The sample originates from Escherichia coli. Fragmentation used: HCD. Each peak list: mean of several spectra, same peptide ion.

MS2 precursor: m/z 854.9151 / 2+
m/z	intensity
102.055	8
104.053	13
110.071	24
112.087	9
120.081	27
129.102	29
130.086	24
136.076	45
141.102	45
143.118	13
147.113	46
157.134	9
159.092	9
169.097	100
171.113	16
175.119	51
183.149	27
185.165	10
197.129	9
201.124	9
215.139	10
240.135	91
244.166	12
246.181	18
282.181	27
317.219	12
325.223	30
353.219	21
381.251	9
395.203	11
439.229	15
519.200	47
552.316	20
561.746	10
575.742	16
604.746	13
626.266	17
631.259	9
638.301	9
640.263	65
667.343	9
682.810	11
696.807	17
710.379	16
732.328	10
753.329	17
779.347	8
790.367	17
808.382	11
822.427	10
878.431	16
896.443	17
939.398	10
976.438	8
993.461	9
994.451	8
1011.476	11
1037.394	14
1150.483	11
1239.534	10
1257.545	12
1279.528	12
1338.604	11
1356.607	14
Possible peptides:
- APAIVMDDADLELAVK with a potassium ion in place of a proton (+37.956 Da) (unlocalised) (75%)
- APAIVMDDADIELAVK plus a potassium ion in place of a proton (+37.956 Da), site not determined (20%)
Interpreted peaks (first sequence):
m/z 147.11: y1+
m/z 246.18: y2+
m/z 317.22: y3+
m/z 896.44: y8+
m/z 1011.48: y9+
m/z 1257.55: y11+
m/z 1356.61: y12+
m/z 169.10: b2+
m/z 240.14: b3+
m/z 353.22: b4+
m/z 1037.39: b10+
m/z 1150.48: b11+
m/z 1279.53: b12+
m/z 129.10: y1-H2O+
m/z 130.09: y1-NH3+
m/z 808.38: y7-NH3+
m/z 878.43: y8-H2O+
m/z 993.46: y9-H2O+
m/z 994.45: y9-NH3+
m/z 1239.53: y11-H2O+
m/z 1338.60: y12-H2O+
m/z 141.10: a2+
m/z 325.22: a4+
m/z 143.12: AV-CO internal
m/z 171.11: AV internal
m/z 282.18: PAI internal
m/z 381.25: PAIV internal
m/z 102.06: imm E
m/z 104.05: imm M